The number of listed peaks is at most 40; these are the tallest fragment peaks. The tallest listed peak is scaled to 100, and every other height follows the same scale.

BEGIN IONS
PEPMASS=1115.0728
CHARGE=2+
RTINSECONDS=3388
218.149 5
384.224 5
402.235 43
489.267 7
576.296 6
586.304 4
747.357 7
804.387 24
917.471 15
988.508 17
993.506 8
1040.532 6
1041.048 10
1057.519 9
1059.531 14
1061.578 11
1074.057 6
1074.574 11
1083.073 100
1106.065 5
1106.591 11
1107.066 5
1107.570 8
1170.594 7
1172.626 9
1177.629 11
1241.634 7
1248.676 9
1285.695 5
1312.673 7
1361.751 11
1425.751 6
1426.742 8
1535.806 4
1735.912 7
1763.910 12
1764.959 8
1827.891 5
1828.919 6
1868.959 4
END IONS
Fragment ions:
- 218.149: y2
- 402.235: y4
- 489.267: y5
- 576.296: y6
- 747.357: y8
- 804.387: y9
- 917.471: y10
- 988.508: y11
- 1059.531: y12
- 1172.626: y13
- 1285.695: y14
- 1535.806: y16
- 1868.959: y19
- 1057.519: b8
- 1170.594: b9
- 1241.634: b10
- 1312.673: b11
- 1425.751: b12
- 1827.891: b17
- 384.224: y4-H2O
- 1177.629: b10-CH4SO
- 1248.676: b11-CH4SO
- 1361.751: b12-CH4SO
- 1763.910: b17-CH4SO
- 1083.073: precursor-CH4SO^2
- 1106.065: precursor-H2O^2
- 1426.742: b12+i
Suggested sequence: [+57.0215]-M[+15.9949]RYVASYLLAALGGNSSPSAK
Reliability: 0.70
Alternatives: n/a
Measured neutral mass: 2228.131 Da

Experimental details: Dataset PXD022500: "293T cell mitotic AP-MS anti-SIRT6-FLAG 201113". The sample was taken from Homo sapiens. Sample details: strain: HEK293T; material: cells; treatment: paclitaxel (mitotic arrest); time: mitosis; medium: DMEM with 10% fetal bovine serum; extract: anti-FLAG immunoprecipitation, in-gel digest. Protease for the digest: trypsin. MS2 spectra: HCD, acquired on Q Exactive HF.